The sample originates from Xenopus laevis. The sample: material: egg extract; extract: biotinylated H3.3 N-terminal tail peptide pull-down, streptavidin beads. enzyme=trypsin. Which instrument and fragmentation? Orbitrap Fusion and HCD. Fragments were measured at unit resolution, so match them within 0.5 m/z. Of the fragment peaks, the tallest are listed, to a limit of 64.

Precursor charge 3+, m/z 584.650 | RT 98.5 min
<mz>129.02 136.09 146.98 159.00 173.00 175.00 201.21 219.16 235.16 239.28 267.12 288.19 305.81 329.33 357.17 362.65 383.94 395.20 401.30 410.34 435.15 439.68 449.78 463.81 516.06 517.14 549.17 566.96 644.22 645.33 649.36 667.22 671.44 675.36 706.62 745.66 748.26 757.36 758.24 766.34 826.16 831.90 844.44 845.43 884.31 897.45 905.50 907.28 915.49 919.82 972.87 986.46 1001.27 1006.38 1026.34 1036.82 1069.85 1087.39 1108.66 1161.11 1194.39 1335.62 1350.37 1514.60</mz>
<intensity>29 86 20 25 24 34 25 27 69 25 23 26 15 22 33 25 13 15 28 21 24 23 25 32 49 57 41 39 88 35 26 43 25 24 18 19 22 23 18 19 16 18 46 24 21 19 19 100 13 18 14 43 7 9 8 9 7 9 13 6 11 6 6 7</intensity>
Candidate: QEYFVVAASLQDIIR
Probability correct: 0.99
Chemical formula: C80H126N20O24 | Calculated monoisotopic mass: 1750.9254 Da | Matched intensity: 41% | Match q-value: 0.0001 | Measured neutral mass: 1750.928 Da
Peak identities: y5 (644.22); Imm-Y (136.09); y4 (516.06); y7 (844.44); y9 (986.46); b5 (667.22); y5+i (645.33); y1 (175.00); y3 (401.30); y2 (288.19); b5-H2O (649.36); y3^2 (201.21); y7+i (845.43); y6 (757.36); b6-H2O or y13^2 (748.26); b7-H2O^2 (410.34); b6 (766.34); y8-H2O (897.45); y8 (915.49); b10 (1108.66)